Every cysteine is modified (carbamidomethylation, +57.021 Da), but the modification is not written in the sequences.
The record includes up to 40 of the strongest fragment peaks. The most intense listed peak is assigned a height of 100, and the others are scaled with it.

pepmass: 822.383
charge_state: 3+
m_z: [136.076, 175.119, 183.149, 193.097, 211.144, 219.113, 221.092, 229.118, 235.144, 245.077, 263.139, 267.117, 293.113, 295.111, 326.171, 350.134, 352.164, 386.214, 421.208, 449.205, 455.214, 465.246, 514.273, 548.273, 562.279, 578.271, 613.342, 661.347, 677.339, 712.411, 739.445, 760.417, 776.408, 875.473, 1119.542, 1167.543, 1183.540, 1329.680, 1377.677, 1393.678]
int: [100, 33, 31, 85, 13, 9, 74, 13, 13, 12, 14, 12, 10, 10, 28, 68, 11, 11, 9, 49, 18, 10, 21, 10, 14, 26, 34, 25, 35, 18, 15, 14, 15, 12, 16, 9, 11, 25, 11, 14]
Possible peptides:
- GYEVVYMTEPIDEYVVQQM[Oxidation]R - 70%
- GYEVVYM[Oxidation]TEPIDEYVVQQMR - 30%
The peaks do not settle the modification site.
Assignments for the first candidate: 136.08 immonium Y, 193.10 a2+, 221.09 b2+, 350.13 b3+, 449.21 b4+, 677.34 y5+, 613.34 y5-CH4SO+, 175.12 y1+, 183.15 int. PI-CO, 326.17 int. PID, 578.27 y4+, 1329.68 y11-CH4SO+, 514.27 y4-CH4SO+, 712.41 y6-CH4SO+, 455.21 int. EPID, 1119.54 y9-CH4SO+, 776.41 y6+, 263.14 int. VY, 1393.68 y11+, 229.12 int. EV, 211.14 int. PI, 235.14 int. VY-CO, 267.12 int. YM-CO, 875.47 y7-CH4SO+, 245.08 int. DE, 386.21 y3-CH4SO+, 1183.54 y9+, 295.11 int. YM, 548.27 b5+, 293.11 int. YE, 421.21 a4+

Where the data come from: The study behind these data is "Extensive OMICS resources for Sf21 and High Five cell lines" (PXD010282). Species listed for the study: Spodoptera frugiperda and Trichoplusia ni. Sample details: strain: Sf21; material: cells; extract: tryptic peptides, high pH reversed-phase prefractionated; method: MaxQuant Andromeda peak list, HCD FTMS. Proteolysis was carried out with trypsin. Peaks come from MaxQuant's processed lists, in which most multiply charged fragments are given as 1+.